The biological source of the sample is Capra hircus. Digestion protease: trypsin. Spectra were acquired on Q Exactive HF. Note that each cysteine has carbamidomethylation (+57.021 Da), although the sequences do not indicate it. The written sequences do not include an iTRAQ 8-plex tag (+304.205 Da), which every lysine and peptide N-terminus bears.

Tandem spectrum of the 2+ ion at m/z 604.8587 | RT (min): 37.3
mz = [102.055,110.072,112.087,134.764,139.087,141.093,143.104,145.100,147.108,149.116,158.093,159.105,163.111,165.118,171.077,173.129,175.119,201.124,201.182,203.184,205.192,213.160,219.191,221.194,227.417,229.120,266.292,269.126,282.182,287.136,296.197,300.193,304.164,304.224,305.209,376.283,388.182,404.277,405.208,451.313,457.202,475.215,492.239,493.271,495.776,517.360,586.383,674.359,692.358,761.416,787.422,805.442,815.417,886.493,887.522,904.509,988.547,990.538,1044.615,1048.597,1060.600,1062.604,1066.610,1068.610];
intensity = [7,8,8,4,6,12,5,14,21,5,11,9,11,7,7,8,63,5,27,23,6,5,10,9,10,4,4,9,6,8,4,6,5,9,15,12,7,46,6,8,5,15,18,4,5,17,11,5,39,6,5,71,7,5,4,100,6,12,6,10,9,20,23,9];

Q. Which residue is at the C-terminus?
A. R = arginine.

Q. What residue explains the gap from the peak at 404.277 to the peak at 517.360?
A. The separation is 113.083, consistent with leucine or isoleucine (L/I) at residue mass 113.084.

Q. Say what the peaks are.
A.
ion	m/z
y1	175.12
y2	304.16
y3	405.21
y4	492.24
y6	692.36
y7	805.44
b1	404.28
b2	517.36
y1-NH3	158.09
y2-NH3	287.14
y3-NH3	388.18
y4-NH3	475.22
y7-H2O	787.42
b3-H2O	586.38
a1	376.28
immonium E	102.06
immonium R-NH3	112.09

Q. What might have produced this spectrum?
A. VLSISTER, 98%

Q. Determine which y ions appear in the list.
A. y1, y2, y3, y4, y6 and y7.

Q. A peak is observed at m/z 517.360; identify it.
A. The peak at m/z 517.360 comes from b2, that is, the first 2 residues (VL), charge 1+.

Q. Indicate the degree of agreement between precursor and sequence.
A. The calculated m/z equals 604.8612; accordingly, the error equals -4.2 ppm.